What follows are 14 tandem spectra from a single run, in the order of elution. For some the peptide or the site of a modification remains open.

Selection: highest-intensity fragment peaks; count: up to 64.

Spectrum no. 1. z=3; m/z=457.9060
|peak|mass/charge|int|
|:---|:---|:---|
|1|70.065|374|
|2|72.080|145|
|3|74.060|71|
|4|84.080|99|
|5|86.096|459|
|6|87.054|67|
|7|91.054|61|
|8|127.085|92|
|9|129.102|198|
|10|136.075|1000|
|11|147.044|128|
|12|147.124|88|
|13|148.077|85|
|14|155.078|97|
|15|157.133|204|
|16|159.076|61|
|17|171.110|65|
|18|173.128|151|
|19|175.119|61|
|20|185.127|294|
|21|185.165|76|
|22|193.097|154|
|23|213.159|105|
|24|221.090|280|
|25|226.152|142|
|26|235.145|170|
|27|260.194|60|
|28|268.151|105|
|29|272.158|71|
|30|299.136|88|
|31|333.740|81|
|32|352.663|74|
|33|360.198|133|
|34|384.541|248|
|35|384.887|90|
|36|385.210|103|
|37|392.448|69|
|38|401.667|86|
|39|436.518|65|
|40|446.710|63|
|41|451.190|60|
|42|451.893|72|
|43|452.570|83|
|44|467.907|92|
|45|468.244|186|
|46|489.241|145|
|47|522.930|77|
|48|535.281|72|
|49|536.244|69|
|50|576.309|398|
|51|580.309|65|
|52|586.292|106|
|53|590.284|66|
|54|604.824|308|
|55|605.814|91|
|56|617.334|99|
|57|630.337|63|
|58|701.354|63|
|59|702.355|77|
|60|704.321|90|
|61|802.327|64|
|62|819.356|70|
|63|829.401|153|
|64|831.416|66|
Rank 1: YGPPKPDPEMIK, very high, 98%
PTMs: none
Formula: C63H98N14O18S
Source protein: NADP-dependent oxidoreductase domain-containing protein (L484_022319, W9QJ44)
Cleavage: one end was not made by the enzyme
Order not shown by the fragments: P3-K5, P6-D7, P8-M10
Annotation: y1²⁺ at 74.060 | y2 at 260.194 | y5 at 617.334 | y7 at 829.401 | y10²⁺ at 576.309 | y10³⁺ at 384.541 | y11²⁺ at 604.824 | b2 at 221.090 | y1-H2O at 129.102 | a2 at 193.097 | p-H2O³⁺ at 451.893 | imm P at 70.065 | imm K-NH3 at 84.080 | imm L/I at 86.096 | imm Y at 136.075

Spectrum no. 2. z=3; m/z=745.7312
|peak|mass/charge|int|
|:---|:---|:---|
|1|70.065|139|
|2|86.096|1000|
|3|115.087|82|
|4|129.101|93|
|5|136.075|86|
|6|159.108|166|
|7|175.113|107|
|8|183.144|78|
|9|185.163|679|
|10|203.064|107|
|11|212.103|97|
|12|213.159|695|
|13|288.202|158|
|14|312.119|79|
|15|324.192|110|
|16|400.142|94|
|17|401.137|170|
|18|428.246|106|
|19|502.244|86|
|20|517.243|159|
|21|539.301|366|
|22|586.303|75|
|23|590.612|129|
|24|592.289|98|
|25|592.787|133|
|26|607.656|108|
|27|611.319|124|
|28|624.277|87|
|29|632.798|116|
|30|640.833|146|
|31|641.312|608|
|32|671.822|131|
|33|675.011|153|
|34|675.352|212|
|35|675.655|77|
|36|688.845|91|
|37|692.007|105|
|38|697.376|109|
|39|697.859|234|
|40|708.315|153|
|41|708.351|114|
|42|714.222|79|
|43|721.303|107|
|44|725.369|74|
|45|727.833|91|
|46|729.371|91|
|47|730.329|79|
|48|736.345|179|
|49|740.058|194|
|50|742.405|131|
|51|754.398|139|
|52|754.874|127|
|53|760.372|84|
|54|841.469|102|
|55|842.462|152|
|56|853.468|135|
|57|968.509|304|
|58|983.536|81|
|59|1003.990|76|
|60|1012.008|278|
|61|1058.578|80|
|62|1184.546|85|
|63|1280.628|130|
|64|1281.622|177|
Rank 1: LVSNSQVILPN[+0.9840]SENTVGGHLR, moderate, 80%
Annotation: y2 at 288.202 | y5 at 539.301 | y8 at 853.468 | y11 at 1184.546 | y11²⁺ at 592.787 | y12 at 1281.622 | y12²⁺ at 641.312 | y13²⁺ at 697.859 | y14²⁺ at 754.398 | y18²⁺ at 968.509 | y19²⁺ at 1012.008 | y19³⁺ at 675.011 | b2 at 213.159 | b8 at 841.469 | y12-NH3²⁺ at 632.798 | y13-H2O²⁺ at 688.845 | b6-H2O at 611.319 | a2 at 185.163 | p-NH3³⁺ at 740.058 | internal SQVI at 428.246 | imm P at 70.065 | imm L/I at 86.096

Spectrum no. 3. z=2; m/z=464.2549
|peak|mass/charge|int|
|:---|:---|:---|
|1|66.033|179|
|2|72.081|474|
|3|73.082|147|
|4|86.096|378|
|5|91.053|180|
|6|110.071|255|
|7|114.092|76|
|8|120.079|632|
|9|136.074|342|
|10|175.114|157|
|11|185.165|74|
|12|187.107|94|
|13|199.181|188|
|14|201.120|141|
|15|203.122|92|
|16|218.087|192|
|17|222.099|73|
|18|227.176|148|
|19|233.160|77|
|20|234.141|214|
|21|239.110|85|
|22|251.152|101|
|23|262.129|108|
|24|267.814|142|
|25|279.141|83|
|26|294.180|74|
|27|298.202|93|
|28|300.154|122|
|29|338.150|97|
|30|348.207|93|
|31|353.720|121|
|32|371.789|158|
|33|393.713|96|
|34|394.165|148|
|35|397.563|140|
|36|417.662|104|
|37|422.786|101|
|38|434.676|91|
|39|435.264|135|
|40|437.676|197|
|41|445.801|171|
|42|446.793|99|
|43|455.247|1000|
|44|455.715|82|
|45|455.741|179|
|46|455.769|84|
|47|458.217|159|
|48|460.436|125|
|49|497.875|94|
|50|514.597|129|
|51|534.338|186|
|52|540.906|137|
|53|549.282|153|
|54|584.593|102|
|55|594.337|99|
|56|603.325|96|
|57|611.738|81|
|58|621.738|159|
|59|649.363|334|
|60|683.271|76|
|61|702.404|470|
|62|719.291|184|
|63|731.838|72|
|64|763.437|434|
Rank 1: [+27.9949]-IHDVFIR, low, 40%
Annotation: y1 at 175.114 | y3 at 435.264 | y4 at 534.338 | y5 at 649.363 | y6²⁺ at 393.713 | b2 at 279.141 | b3 at 394.165 | a1 at 114.092 | a2 at 251.152 | p-H2O²⁺ at 455.247 | p-NH3²⁺ at 455.741 | imm V at 72.081 | imm L/I at 86.096 | imm H at 110.071 | imm F at 120.079

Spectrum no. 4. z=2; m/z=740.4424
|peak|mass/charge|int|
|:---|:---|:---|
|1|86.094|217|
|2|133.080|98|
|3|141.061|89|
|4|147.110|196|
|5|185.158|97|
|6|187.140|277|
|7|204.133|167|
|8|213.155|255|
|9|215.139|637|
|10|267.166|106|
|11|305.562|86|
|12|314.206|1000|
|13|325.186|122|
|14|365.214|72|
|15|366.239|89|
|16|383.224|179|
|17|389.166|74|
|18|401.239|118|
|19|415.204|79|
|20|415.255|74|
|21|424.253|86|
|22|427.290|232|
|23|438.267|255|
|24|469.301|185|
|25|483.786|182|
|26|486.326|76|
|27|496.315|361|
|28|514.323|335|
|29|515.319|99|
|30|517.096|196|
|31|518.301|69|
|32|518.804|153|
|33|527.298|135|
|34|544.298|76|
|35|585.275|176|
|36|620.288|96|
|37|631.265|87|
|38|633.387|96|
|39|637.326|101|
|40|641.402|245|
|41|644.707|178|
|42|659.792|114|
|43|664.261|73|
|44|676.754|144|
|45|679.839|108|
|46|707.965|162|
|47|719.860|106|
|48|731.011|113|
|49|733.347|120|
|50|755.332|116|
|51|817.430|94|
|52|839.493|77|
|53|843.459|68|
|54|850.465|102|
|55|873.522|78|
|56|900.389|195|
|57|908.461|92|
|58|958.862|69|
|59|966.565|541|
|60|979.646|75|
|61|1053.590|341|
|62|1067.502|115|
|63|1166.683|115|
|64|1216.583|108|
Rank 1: TIVLSPEVPNLIGK, high, 85%
PTMs: none
Formula: C68H118N16O20
Cleavage: one end was not made by the enzyme
Order not shown by the fragments: T1-I2, P6-V8, P9-I12, G13-K14
Annotation: y2 at 204.133 | y6 at 641.402 | y9 at 966.565 | y9²⁺ at 483.786 | y10 at 1053.590 | y10²⁺ at 527.298 | y11 at 1166.683 | y12²⁺ at 633.387 | b2 at 215.139 | b3 at 314.206 | b4 at 427.290 | b5 at 514.323 | b8 at 839.493 | y10-H2O²⁺ at 518.301 | b5-H2O at 496.315 | a5 at 486.326 | internal PNL at 325.186 | internal VPNL at 424.253 | internal PNLI at 438.267 | imm L/I at 86.094

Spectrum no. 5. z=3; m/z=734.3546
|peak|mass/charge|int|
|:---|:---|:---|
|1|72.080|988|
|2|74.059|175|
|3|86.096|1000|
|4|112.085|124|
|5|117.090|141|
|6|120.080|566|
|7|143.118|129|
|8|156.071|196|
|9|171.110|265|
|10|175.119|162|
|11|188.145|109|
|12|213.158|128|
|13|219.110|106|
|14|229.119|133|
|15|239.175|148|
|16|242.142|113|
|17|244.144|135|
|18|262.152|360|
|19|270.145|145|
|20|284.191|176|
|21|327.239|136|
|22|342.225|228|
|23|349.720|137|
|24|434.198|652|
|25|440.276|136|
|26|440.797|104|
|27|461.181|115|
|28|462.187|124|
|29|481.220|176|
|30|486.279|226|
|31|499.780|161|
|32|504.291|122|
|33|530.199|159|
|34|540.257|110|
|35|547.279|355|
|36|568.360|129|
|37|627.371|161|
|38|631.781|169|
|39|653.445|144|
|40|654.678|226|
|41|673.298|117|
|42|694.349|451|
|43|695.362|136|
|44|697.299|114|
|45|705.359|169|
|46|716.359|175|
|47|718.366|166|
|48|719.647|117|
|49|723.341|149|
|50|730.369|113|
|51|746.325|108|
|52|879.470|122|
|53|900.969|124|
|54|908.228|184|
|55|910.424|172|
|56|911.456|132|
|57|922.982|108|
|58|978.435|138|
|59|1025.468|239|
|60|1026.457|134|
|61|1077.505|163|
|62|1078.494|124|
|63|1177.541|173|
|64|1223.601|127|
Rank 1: GILGYTEEDVVS[+27.9949]TDFIGDSR, high, 85%
PTMs: formylation on S12
Formula: C95H145N23O37
Source protein: glyceraldehyde-3-phosphate dehydrogenase (phosphorylating) (g3pdh, A0A1S6PVK8)
Order not shown by the fragments: G1-I2, G4-Y5, T6-D9, T13-D14, G17-D18
Annotation: y1 at 175.119 | y2 at 262.152 | y4 at 434.198 | y5 at 547.279 | y6 at 694.349 | y8 at 910.424 | y9 at 1025.468 | y11 at 1223.601 | b2 at 171.110 | b3 at 284.191 | b5 at 504.291 | b9 at 978.435 | b10 at 1077.505 | y2-H2O at 244.144 | b5-H2O at 486.279 | b7-H2O at 716.359 | a2 at 143.118 | imm V at 72.080 | imm T at 74.059 | imm L/I at 86.096 | imm R-NH3 at 112.085 | imm F at 120.080

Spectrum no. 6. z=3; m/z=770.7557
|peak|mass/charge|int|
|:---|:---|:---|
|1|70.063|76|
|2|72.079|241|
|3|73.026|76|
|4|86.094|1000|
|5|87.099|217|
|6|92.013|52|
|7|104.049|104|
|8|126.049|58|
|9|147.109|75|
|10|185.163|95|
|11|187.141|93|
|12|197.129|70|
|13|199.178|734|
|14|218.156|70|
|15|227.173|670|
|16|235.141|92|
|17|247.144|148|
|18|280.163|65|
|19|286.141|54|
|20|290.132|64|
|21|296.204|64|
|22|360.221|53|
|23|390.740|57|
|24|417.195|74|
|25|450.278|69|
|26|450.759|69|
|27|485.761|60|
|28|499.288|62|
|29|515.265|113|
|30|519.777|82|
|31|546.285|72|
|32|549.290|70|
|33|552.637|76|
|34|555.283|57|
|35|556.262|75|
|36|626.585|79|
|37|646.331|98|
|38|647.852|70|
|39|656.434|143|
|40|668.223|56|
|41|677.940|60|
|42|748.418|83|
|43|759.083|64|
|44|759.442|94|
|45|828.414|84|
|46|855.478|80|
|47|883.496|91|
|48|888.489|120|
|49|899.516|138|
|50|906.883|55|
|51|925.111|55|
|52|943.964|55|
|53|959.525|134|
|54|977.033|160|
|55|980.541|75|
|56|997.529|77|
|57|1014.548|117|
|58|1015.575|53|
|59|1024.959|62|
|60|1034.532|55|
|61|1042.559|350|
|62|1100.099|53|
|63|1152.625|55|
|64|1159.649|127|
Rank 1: LIMGSVSNHVISLAECPVTIVK, high, 90%
PTMs: none
Formula: C102H176N26O30S2
Source protein: UspA domain-containing protein (L484_023651, W9RS34)
Order not shown by the fragments: G4-V6, S7-V10, S12-L13, P17-K22
Annotation: y6 at 656.434 | y7 at 759.442 | y8 at 888.489 | y9 at 959.525 | y11 at 1159.649 | y16²⁺ at 855.478 | y19²⁺ at 977.033 | y20²⁺ at 1042.559 | b2 at 227.173 | b10²⁺ at 519.777 | a2 at 199.178 | internal PV at 197.129 | imm P at 70.063 | imm V at 72.079 | imm L/I at 86.094

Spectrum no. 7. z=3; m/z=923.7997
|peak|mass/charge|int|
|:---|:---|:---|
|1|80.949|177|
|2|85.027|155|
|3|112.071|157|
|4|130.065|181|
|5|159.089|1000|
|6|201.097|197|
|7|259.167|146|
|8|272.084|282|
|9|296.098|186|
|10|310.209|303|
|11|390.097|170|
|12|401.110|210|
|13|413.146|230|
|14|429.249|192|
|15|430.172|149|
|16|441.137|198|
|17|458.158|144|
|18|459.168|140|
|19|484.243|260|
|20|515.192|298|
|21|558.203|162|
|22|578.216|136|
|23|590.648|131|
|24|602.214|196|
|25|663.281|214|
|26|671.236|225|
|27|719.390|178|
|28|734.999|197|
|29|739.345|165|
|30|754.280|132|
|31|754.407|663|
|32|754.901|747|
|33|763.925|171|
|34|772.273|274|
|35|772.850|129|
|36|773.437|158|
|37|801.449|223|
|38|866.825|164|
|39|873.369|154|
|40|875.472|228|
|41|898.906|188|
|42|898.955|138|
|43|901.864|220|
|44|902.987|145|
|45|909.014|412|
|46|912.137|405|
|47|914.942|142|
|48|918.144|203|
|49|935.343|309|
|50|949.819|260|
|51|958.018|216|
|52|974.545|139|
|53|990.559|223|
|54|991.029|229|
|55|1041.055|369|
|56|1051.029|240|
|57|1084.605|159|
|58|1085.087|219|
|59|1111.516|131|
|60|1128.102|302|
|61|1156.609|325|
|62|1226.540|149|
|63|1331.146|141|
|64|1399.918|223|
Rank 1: NEWGN[+0.9840]STYPLVPGHEIVGVVTEVGSK, low, 50%; N[+0.9840]EWGNSTYPLVPGHEIVGVVTEVGSK, very low, 25%; NEWGNSTYPLVPGHEIVGVVTEVGSK isolated at M+1, very low, 15%
Annotation for the leading candidate: y7 at 719.390 | y9 at 875.472 | y10 at 974.545 | y15²⁺ at 754.407 | y18²⁺ at 909.014 | y19²⁺ at 990.559 | y20²⁺ at 1041.055 | y21²⁺ at 1084.605 | b3 at 430.172 | b5 at 602.214 | y8-NH3 at 801.449 | b3-NH3 at 413.146 | b6-H2O at 671.236 | b8-H2O at 935.343 | internal PLV at 310.209 | imm W at 159.089

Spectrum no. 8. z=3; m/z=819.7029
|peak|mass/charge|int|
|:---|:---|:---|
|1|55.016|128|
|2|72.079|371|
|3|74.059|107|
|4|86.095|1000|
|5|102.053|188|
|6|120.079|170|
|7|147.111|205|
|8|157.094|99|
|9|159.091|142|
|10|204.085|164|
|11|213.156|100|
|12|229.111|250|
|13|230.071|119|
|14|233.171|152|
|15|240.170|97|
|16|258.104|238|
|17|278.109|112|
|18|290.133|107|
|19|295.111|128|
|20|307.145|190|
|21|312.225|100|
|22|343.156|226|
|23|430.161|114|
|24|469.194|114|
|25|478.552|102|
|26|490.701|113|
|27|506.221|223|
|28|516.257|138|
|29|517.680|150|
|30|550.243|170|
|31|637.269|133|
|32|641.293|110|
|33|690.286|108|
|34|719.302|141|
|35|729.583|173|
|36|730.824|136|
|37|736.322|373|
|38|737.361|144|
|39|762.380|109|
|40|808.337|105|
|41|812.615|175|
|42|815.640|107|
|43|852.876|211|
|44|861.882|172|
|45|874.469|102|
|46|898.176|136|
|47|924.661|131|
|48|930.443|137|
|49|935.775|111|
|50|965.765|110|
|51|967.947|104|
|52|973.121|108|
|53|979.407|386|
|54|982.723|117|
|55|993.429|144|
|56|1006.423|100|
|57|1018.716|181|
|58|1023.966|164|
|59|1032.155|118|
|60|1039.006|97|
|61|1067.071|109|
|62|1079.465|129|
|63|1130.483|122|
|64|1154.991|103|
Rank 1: IDNYMVQQ[+0.9840]LDGTVNEWGWC[+57.0215]K, low, 50%; IDNYMVQ[+0.9840]QLDGTVNEWGWC[+57.0215]K, very low, 30%
Annotation for the leading candidate: y1 at 147.111 | y1²⁺ at 74.059 | y2 at 307.145 | y4 at 550.243 | y7 at 979.407 | b3 at 343.156 | b4 at 506.221 | b5 at 637.269 | b6 at 736.322 | b8 at 993.429 | y14-NH3²⁺ at 852.876 | b6-NH3 at 719.302 | imm V at 72.079 | imm L/I at 86.095 | imm E at 102.053 | imm W at 159.091

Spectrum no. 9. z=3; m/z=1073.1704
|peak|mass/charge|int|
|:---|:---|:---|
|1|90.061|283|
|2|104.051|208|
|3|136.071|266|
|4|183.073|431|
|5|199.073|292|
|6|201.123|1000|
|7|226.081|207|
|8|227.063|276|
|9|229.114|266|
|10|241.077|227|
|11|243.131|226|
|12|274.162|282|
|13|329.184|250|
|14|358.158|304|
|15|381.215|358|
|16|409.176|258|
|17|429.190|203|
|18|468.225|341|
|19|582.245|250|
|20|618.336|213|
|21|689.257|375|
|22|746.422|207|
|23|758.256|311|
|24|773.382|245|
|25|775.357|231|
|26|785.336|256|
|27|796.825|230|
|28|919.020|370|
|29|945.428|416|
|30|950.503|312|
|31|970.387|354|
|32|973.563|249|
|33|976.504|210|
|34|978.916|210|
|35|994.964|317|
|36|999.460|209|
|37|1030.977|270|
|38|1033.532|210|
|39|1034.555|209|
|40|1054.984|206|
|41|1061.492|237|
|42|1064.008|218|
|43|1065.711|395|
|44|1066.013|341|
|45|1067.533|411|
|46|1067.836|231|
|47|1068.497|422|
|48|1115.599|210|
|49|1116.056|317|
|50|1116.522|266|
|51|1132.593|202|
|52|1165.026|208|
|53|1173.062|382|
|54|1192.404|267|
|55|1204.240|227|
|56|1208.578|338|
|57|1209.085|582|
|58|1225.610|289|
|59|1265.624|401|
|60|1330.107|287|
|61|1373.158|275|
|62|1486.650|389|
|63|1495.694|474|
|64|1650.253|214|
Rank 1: EVEDSELADVAAVSAGNNYEVGNMIAEALSK + a sodium ion in place of a proton (+21.982 Da) (site open), low, 40%
Annotation: y5²⁺ at 274.162 | y6 at 618.336 | y9 at 976.504 | y10 at 1033.532 | y11 at 1132.593 | y18²⁺ at 945.428 | y19²⁺ at 994.964 | y21²⁺ at 1066.013 | y23²⁺ at 1173.062 | y24²⁺ at 1208.578 | y27²⁺ at 1373.158 | b2 at 229.114 | b3 at 358.158 | b6 at 689.257 | y11-NH3 at 1115.599 | y12-H2O at 1265.624 | y29-NH3²⁺ at 1486.650 | b9-H2O at 970.387 | a2 at 201.123 | imm M at 104.051 | y24²⁺ 13C at 1209.085

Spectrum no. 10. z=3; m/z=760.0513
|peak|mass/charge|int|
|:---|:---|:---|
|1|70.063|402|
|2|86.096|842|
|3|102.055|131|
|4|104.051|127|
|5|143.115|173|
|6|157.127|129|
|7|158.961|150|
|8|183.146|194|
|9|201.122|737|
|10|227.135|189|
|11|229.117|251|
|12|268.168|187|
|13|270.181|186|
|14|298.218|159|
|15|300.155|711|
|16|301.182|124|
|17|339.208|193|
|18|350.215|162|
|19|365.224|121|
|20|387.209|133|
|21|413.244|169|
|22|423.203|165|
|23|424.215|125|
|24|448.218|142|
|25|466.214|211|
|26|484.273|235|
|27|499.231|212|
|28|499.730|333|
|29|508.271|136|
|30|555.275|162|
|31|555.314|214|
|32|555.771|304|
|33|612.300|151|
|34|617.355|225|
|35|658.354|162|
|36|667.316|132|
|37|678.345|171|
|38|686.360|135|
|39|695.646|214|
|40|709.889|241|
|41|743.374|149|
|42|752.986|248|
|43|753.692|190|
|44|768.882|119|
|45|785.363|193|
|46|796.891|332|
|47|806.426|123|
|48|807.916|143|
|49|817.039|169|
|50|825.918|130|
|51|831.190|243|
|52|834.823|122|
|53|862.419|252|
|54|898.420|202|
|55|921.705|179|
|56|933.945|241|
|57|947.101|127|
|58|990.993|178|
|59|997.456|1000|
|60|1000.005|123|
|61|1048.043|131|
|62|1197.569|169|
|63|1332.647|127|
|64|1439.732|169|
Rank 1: unidentified

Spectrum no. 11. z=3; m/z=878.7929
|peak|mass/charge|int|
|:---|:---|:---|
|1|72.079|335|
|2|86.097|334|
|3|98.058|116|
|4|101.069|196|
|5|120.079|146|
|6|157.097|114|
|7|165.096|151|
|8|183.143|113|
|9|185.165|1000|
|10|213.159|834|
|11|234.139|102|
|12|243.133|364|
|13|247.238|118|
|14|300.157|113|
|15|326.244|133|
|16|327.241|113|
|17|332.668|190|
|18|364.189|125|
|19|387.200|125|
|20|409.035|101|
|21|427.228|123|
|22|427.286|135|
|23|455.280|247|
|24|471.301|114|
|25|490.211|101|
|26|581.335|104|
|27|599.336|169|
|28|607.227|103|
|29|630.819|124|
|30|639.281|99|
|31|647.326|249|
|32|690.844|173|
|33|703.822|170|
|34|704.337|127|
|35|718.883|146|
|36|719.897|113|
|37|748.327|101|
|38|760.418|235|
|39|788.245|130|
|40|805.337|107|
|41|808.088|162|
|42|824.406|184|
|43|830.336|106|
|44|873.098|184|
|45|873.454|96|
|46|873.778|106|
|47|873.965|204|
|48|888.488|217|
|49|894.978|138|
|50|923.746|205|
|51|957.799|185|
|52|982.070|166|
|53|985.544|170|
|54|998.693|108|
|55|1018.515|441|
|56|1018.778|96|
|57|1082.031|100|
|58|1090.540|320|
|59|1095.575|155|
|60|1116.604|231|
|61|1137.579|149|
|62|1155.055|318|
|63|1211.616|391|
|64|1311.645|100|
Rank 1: VILEGSPESPLDFIQVQIANVESK with a sodium ion in place of a proton (+21.982 Da); the site is not settled, low, 40%
Annotation: y6 at 647.326 | y7 at 760.418 | y8 at 888.488 | y18²⁺ at 1018.515 | y20²⁺ at 1090.540 | y21²⁺ at 1155.055 | y22²⁺ at 1211.616 | b2 at 213.159 | b3 at 326.244 | b4 at 455.280 | b6 at 599.336 | y20-NH3²⁺ at 1082.031 | b6-H2O at 581.335 | a2 at 185.165 | internal LE at 243.133 | internal LEG at 300.157 | internal QIAN at 427.228 | imm V at 72.079 | imm L/I at 86.097 | imm F at 120.079

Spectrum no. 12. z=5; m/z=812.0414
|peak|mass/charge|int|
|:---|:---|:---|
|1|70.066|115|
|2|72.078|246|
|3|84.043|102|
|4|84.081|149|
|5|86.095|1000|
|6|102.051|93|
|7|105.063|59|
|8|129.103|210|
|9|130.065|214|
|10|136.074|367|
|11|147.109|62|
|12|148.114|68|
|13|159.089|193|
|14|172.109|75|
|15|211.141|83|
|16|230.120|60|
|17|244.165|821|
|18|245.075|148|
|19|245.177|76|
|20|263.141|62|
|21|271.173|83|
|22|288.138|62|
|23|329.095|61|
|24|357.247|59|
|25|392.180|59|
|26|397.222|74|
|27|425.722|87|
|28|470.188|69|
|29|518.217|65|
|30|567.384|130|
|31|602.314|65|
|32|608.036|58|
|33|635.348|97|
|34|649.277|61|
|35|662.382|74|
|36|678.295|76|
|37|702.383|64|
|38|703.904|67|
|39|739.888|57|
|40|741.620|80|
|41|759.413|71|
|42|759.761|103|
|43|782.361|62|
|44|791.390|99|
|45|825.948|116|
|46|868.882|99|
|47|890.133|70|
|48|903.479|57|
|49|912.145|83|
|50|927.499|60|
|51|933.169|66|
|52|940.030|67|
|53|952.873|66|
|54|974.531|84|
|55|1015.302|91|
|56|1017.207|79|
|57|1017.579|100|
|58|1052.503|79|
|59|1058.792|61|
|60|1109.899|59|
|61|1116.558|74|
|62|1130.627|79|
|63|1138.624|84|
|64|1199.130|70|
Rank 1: K[+43.0058]VPVLVHHDKPLAESQVILEYIDETWENYPILPK, very low, 35%
Annotation: y1 at 147.109 | y2 at 244.165 | y3 at 357.247 | y5 at 567.384 | b2 at 271.173 | b12²⁺ at 703.904 | b18²⁺ at 1017.579 | b20²⁺ at 1138.624 | b20³⁺ at 759.413 | y1-H2O at 129.103 | internal PL at 211.141 | internal DE at 245.075 | internal YID at 392.180 | imm P at 70.066 | imm V at 72.078 | imm E-H2O at 84.043 | imm K-NH3 at 84.081 | imm L/I at 86.095 | imm Y at 136.074 | imm W at 159.089

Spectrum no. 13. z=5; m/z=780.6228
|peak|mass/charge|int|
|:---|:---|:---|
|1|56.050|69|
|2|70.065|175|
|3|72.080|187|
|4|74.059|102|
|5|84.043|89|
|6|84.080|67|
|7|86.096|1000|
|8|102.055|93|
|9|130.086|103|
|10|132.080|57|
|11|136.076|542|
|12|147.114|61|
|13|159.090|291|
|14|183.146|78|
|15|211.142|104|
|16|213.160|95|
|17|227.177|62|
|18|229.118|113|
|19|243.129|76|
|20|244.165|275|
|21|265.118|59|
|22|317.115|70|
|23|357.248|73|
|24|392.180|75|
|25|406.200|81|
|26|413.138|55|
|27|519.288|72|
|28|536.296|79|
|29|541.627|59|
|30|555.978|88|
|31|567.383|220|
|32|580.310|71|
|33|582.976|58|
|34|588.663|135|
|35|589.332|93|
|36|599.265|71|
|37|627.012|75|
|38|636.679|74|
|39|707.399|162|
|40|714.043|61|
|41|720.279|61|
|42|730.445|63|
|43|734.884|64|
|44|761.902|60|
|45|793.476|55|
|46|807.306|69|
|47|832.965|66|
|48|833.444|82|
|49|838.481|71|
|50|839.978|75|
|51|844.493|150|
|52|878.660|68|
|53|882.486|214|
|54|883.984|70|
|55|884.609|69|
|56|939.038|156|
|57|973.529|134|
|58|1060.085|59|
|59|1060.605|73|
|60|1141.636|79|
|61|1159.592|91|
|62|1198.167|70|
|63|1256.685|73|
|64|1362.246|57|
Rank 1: unidentified

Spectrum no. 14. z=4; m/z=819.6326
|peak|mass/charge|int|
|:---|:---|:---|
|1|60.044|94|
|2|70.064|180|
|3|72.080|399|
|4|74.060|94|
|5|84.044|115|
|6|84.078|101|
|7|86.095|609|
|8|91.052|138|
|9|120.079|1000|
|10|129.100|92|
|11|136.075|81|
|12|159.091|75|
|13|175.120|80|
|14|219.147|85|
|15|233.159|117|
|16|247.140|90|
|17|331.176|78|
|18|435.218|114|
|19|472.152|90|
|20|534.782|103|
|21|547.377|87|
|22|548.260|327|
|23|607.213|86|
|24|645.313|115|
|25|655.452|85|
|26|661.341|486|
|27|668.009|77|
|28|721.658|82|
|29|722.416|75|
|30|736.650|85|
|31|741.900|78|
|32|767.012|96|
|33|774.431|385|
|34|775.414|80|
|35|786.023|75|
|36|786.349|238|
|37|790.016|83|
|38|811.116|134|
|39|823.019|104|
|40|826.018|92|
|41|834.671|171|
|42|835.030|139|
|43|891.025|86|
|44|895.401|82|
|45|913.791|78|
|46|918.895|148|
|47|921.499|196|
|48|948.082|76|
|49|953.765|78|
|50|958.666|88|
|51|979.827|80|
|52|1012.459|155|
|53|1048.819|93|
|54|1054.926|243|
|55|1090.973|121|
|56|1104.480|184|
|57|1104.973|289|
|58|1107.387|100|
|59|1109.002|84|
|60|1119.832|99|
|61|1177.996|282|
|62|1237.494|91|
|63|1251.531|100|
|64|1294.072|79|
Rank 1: LKDTWNVWSEYGNMSSATVFFILNQMR plus a potassium ion in place of a proton (+37.956 Da), site not determined, low, 40%
Annotation: y1 at 175.120 | y4 at 548.260 | y5 at 661.341 | y5²⁺ at 331.176 | y6 at 774.431 | y7 at 921.499 | y8²⁺ at 534.782 | b7 at 895.401 | b18²⁺ at 1054.926 | b19²⁺ at 1104.480 | b20²⁺ at 1177.996 | b21²⁺ at 1251.531 | imm S at 60.044 | imm V at 72.080 | imm T at 74.060 | imm E-H2O at 84.044 | imm L/I at 86.095 | imm F at 120.079 | imm Y at 136.075 | imm W at 159.091 | b19²⁺ 13C at 1104.973

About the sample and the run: Material from Morus alba was analysed. The peptides come from proteins digested with trypsin. MS2 spectra: CID, acquired on 6550 iFunnel Q-TOF LC/MS.